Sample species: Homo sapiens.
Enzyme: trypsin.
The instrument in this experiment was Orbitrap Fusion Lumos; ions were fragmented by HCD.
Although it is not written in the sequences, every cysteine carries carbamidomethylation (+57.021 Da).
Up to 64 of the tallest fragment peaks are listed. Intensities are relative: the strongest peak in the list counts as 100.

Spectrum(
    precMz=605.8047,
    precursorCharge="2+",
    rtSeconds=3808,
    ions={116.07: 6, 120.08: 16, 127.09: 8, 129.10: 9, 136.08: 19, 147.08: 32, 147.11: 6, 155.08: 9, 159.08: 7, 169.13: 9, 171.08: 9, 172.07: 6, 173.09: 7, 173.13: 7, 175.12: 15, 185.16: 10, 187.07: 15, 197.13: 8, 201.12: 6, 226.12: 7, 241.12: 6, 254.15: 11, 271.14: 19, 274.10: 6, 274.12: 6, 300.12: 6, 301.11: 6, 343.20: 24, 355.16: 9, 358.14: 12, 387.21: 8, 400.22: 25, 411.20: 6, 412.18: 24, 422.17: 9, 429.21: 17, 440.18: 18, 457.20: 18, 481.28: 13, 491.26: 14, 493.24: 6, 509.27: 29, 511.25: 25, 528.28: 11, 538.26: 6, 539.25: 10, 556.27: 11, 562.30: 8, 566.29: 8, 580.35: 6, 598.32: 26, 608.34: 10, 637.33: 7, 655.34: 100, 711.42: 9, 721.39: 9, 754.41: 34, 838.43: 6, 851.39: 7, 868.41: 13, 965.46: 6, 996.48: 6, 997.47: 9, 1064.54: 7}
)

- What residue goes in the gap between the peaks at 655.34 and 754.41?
  Gap: 99.07 | Match: valine (V) | Residue mass: 99.07

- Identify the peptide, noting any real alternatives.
  GENGVVGPTGPVGA, 99%

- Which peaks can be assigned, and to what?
  127.09 int. GP-CO, 147.08 y2, 155.08 int. GP, 159.08 a2, 169.13 int. PV-CO, 172.07 int. NG, 187.07 b2, 197.13 int. PV, 254.15 int. VGP, 271.14 int. NGV, 301.11 b3, 343.20 y4, 358.14 b4, 400.22 y5, 429.21 a5, 440.18 b5-NH3, 457.20 b5, 509.27 int. PTGPVG, 528.28 a6, 538.26 b6-H2O, 539.25 b6-NH3, 556.27 b6, 598.32 y7, 637.33 y8-H2O, 655.34 y8, 754.41 y9, 851.39 b10-NH3, 868.41 b10, 965.46 b11, 1064.54 b12

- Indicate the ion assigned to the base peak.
  Identity of m/z 655.34: y8 - the last 8 residues (GPTGPVGA), charge 1+.

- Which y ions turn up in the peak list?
  y2, y4, y5, y7, y8 and y9.

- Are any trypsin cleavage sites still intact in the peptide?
  No site was missed.